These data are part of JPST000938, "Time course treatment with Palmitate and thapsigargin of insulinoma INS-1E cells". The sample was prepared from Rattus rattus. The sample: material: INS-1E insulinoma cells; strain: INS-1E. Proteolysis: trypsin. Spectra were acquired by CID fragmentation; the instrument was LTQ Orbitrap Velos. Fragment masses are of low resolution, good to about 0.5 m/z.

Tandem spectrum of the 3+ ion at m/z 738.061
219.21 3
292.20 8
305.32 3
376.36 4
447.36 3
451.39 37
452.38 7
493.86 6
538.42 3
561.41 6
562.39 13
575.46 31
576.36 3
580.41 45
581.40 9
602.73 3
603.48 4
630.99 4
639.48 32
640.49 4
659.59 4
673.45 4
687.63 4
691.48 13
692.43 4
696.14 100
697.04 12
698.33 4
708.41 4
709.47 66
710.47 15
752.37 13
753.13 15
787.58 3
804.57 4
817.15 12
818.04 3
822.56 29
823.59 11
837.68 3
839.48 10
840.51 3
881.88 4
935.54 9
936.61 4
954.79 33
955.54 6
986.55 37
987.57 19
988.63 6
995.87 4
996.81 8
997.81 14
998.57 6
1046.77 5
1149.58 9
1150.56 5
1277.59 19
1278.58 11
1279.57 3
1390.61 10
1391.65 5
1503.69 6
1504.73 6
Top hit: (itraq8)-AANYDFYQLLEEK(itraq8)
Certainty: 99%
PTMs: an iTRAQ 8-plex tag on the N-terminus and an iTRAQ 8-plex tag on K13
Molecular formula: C88[13C]14H154N22[15N]2O30
Explained intensity: 77%
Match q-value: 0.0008
Measured neutral mass: 2211.161 Da
What each peak is: 376.36: b1, 447.36: b2, 451.39: y1, 452.38: y1 isotope, 493.86: b6²⁺, 561.41: b3, 562.39: y2-H2O, 575.46: b7²⁺, 580.41: y2, 581.40: y2 isotope, 639.48: b8²⁺, 687.63: y8²⁺, 691.48: y3-H2O, 696.14: b9²⁺, 709.47: y3, 710.47: y3 isotope, 752.37: b10²⁺, 804.57: y4-H2O, 817.15: b11²⁺, 822.56: y4, 823.59: y4 isotope, 839.48: b5, 840.51: b5 isotope, 935.54: y5, 936.61: y5 isotope, 986.55: b6, 987.57: b6 isotope, 1149.58: b7, 1150.56: b7 isotope, 1277.59: b8, 1278.58: b8 isotope, 1390.61: b9, 1391.65: b9 isotope, 1503.69: b10, 1504.73: b10 isotope